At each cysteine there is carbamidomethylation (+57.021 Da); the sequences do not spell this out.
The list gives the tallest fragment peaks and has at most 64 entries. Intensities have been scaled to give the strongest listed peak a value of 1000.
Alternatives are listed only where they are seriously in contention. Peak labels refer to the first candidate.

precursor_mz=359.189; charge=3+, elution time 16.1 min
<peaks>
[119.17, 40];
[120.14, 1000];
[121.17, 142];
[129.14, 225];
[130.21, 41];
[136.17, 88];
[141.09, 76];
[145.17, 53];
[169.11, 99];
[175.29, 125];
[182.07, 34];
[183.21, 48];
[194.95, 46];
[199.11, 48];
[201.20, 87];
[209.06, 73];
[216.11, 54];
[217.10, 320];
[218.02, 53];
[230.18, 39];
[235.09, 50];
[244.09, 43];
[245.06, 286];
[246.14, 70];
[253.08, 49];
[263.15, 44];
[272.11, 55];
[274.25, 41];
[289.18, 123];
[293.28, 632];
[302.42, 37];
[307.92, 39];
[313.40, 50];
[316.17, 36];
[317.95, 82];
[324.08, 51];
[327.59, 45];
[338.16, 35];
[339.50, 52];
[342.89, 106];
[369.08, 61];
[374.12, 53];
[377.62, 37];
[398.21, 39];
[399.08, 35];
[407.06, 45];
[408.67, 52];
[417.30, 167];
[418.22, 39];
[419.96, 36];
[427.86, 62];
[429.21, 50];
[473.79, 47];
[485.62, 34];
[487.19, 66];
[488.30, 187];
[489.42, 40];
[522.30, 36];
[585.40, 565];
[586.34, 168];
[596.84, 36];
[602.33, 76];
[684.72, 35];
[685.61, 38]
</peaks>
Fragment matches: 175.29: y1; 289.18: y3; 417.30: y4; 488.30: y5; 585.40: y6; 293.28: y6(2+); 342.89: y7(2+); 263.15: b2; 374.12: b3-18; 245.06: b2-18 or y5(2+); 120.14: imm F; 418.22: y4 isotope; 489.42: y5 isotope; 586.34: y6 isotope
Suggested sequence: FDEVPAKGGR - firm, 99%
Formula: C47H74N14O15; Calculated mass: 1074.5458 Da; Share of listed intensity explained: 53%; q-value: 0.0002; Measured neutral mass: 1074.545 Da; Residues the ladder does not order: F1-D2

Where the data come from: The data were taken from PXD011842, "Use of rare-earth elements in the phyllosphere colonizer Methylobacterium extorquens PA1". organism=Methylorubrum extorquens PA1. Conditions of this sample: strain: PA1; material: bacterial cells. The digestion used trypsin. Note that the data were acquired on Orbitrap Fusion with HCD fragmentation. Fragments were measured at unit resolution, so match them within 0.5 m/z.